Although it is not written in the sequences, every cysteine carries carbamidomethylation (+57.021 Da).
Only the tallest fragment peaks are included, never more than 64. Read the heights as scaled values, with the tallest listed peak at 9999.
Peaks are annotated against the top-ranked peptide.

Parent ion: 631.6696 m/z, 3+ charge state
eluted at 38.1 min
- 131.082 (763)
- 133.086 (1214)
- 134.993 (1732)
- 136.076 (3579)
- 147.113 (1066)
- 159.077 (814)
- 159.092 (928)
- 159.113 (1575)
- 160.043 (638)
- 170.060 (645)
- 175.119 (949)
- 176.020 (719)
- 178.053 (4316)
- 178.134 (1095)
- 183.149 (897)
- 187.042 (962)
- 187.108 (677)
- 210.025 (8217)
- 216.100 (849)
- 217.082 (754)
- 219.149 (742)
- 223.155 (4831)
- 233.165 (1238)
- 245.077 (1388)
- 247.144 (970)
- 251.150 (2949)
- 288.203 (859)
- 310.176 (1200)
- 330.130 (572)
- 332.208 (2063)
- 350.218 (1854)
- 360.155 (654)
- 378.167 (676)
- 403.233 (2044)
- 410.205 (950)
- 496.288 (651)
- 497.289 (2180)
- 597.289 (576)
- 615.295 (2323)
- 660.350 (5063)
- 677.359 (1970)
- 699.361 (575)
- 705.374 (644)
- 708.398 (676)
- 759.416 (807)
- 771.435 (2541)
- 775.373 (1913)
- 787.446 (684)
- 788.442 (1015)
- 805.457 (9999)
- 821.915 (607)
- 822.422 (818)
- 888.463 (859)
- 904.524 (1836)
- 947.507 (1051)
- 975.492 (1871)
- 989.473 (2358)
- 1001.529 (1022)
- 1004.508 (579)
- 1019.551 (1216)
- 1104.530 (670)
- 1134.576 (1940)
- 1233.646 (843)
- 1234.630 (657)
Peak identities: y1 +K 147.113; y2 +Y 310.176; y5 +IRE 708.398; y6 +P 805.457; y6(2+) 403.233; y7 +V 904.524; y8 +D 1019.551; y9 +D 1134.576; y10 +V 1233.646; b2 +HI 251.150; b3 +V 350.218; b4 +F 497.289; b5 +Y 660.350; b6 +V 759.416; b8 +DD 989.473; y6-H2O 787.446; b3-H2O 332.208; a2 223.155; internal-VF-CO 219.149; internal-VF 247.144; internal-VDD 330.130; internal-YVD 378.167; internal-VFY 410.205; internal-PIRE 496.288; imm Y 136.076
Top candidate: HIVFYVDDVPIREYK
Probability: 0.99
Also possible: nothing close
Precursor error: +2.0 ppm
Matched intensity: 50%
Neutral mass: 1891.987 Da

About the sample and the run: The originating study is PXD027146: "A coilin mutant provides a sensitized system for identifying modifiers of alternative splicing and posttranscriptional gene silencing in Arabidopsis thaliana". The sample was prepared from Arabidopsis thaliana. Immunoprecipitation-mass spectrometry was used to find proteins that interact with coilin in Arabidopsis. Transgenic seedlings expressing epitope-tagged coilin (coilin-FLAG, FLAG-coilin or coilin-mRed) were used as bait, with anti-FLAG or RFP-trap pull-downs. Sample conditions: strain: Col-0; material: seedlings; time: 2 weeks old. Protease for the digest: trypsin. Fragmentation: HCD; instrument: Q Exactive.